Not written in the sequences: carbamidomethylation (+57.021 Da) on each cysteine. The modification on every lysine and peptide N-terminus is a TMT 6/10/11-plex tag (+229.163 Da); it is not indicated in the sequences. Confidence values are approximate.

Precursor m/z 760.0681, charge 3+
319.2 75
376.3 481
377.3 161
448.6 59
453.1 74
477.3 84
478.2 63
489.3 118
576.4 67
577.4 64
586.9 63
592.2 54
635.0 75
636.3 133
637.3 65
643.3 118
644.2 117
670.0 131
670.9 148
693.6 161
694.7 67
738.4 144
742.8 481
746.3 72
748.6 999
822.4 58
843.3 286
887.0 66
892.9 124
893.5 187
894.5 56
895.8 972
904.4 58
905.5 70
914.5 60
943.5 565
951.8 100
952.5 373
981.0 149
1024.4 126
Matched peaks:
319.2 → y3 +SGR
376.3 → y4 +G
489.3 → y5 +L
636.3 → y6 +F
893.5 → y8 +EQ
904.4 → y17^2
643.3 → b4
843.3 → b6 +IS
914.5 → b7 +A
693.6 → b11^2
895.8 → b14^2 +EQF
981.0 → b16^2 +LG
746.3 → y7-18
738.4 → b5-18
635.0 → b10-18^2
1024.4 → b17^2 or b8-18
377.3 → y4 13C
637.3 → y6 13C
894.5 → y8 13C
Putative peptide: LQATISAQEDVEQFLGSGR (0.99)
Molecular formula: C95[13C]4H161N26[15N]O34 | Calculated monoisotopic mass: 2277.1804 Da | Precursor error: +0.9 ppm | Intensity explained: 48% | Bonds covered: 9 of 18 | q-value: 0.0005 | Source protein: TKL protein kinase (PAPYR_2362, A0ABQ8USJ7) | Protein positions: 17-35 | Neutral mass: 2277.182 Da

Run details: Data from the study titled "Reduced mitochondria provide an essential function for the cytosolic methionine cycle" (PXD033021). Organism: Paratrimastix pyriformis. Sample conditions: material: cells; tmt channels: differential centrifugation subcellular fractions (LOPIT). Proteins were proteolysed with trypsin. Acquisition details: instrument Orbitrap Fusion, fragmentation CID. Fragment masses are of low resolution, good to about 0.5 m/z.